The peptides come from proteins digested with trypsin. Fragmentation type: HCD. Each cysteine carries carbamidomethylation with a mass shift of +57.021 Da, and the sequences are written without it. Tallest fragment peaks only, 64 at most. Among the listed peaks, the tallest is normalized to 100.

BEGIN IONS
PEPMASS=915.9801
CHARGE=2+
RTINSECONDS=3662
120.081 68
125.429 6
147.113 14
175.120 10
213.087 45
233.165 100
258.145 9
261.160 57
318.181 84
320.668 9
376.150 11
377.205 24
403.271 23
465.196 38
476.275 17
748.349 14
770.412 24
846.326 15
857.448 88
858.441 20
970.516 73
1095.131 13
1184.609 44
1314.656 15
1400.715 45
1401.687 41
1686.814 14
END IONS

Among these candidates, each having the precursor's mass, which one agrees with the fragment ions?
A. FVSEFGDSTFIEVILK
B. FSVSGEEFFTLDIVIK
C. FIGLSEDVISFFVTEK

FIGLSEDVISFFVTEK, choice C. For the b and y ions, the match counts are 1 for A, 1 for B and 10 for C.

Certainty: 99%
Marked peaks:
y1 147.113
y3 377.205
y4 476.275
y6 770.412
y7 857.448
y8 970.516
y10 1184.609
y12 1400.715
b2 261.160
b3 318.181
y2-18 258.145
a2 233.165
imm. F 120.081